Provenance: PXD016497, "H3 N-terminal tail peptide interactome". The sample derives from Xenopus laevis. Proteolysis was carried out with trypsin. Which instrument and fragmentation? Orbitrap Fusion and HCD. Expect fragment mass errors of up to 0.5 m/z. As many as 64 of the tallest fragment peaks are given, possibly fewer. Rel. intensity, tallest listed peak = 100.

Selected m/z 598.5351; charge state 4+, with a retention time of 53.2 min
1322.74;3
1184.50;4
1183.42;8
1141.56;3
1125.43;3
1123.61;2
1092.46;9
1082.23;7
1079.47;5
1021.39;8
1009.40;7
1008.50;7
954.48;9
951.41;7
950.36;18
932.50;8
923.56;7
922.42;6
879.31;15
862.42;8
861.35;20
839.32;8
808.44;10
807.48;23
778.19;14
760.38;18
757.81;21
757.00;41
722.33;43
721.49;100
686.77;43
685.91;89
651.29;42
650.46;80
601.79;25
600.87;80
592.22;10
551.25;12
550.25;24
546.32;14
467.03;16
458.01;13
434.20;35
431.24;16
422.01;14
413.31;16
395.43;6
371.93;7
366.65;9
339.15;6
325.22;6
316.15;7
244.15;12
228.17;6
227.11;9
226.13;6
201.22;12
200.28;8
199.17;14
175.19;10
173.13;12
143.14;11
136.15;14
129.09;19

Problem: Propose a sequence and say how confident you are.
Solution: EYRDLTTAAAVTQCYRDMGAR
Probability: 99%
Runners-up: nothing close

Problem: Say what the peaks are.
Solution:
| m/z | ion |
|---|---|
| 136.15 | imm Y |
| 175.19 | y1 |
| 339.15 | b5++ |
| 431.24 | b3-H2O or b7-H2O++ |
| 434.20 | y4 |
| 550.25 | y9++ |
| 600.87 | y10++ |
| 650.46 | y11++ |
| 685.91 | y12++ |
| 721.49 | y13++ |
| 757.00 | y14++ |
| 760.38 | b6-H2O |
| 778.19 | b6 |
| 807.48 | y15++ |
| 861.35 | b7-H2O |
| 879.31 | b7 |
| 932.50 | b8-H2O |
| 950.36 | b8 |
| 951.41 | b8 13C |
| 1021.39 | b9 |
| 1082.23 | y9-NH3 |
| 1092.46 | b10 |
| 1183.42 | y10-NH3 |
| 1184.50 | y10-NH3 13C |

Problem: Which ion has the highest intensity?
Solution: m/z 721.49 = y13++; the last 13 residues (AAVTQCYRDMGAR), charge 2+.